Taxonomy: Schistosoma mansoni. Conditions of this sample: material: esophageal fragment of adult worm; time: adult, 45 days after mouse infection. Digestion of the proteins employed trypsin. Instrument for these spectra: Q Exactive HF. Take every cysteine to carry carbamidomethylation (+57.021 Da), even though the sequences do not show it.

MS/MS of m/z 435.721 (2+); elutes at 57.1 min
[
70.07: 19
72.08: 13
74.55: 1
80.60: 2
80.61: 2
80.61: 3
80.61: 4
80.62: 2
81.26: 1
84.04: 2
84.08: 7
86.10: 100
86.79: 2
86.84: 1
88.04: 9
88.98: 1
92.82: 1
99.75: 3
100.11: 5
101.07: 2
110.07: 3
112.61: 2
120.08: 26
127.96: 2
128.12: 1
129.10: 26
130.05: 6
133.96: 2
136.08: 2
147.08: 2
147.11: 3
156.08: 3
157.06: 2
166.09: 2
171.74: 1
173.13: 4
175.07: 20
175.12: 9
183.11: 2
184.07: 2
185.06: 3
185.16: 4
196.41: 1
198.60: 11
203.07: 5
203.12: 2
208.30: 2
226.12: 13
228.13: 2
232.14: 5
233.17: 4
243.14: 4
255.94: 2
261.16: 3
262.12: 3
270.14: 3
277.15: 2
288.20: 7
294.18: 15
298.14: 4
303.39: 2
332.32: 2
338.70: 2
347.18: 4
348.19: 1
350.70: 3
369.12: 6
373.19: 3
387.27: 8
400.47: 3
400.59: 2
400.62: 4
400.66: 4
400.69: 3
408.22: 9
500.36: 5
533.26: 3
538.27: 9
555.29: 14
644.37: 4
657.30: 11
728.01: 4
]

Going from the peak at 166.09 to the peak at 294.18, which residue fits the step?
Observed 128.09, residue mass 128.09, matched to lysine (K).

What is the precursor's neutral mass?
Applying (m/z − 1.00728) × 2 yields 869.427 Da.

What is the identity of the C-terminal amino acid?
That is phenylalanine (F).

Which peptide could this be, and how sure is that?
DSLFNKF
Confidence in the match: 0.95

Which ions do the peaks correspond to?
y1 = 166.09 | y2 = 294.18 | y3 = 408.22 | y4 = 555.29 | b2 = 203.07 | y2-17 = 277.15 | y4-17 = 538.27 | b2-18 = 185.06 | b3-18 = 298.14 | a1 = 88.04 | a2 = 175.07 | int. LF-28 = 233.17 | int. NK = 243.14 | int. LF = 261.16 | int. FN = 262.12 | int. SLF = 348.19 | immonium K-17 = 84.08 | immonium L/I = 86.10 | immonium F = 120.08